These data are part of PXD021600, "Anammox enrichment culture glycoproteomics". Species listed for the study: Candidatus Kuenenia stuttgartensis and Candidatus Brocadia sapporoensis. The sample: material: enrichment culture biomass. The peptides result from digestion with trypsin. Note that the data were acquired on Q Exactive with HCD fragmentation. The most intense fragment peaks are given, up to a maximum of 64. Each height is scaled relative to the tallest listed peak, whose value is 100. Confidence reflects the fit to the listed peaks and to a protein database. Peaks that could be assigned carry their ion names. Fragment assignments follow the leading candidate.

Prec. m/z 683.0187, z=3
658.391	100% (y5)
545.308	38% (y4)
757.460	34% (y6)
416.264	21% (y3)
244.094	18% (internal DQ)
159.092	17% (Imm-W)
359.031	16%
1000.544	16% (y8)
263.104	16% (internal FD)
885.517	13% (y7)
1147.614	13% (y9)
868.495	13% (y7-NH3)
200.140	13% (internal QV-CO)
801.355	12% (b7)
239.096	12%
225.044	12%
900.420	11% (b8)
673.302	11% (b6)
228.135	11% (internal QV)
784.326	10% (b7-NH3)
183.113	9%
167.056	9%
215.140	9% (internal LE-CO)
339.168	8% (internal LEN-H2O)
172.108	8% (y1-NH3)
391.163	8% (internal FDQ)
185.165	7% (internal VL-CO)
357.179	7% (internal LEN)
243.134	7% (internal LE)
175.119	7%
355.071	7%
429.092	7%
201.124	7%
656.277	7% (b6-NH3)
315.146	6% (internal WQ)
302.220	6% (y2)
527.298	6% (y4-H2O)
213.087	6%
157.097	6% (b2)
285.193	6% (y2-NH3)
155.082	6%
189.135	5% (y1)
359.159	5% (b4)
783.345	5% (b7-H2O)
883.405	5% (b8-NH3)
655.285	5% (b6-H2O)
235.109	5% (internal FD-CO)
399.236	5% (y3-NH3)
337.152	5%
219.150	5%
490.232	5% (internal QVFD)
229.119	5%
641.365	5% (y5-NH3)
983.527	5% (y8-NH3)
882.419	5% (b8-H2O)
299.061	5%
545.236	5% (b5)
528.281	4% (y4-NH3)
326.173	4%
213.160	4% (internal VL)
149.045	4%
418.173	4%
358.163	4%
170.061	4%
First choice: VGSDWQQVFDQVLENLR(+14.02)
Reliability: 90%
Modifications: methylation on R17; Matched intensity: 79%; Backbone bonds with an ion: 14 of 16; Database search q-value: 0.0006; Source protein: Putative bacteriochlorophyllide d C-12(1)-methyltransferase (KsCSTR_20980, Q1Q2X1); Organism: Kuenenia stuttgartiensis; Precursor neutral mass: 2046.034 Da; Order not shown by the fragments: V1-G2, S3-D4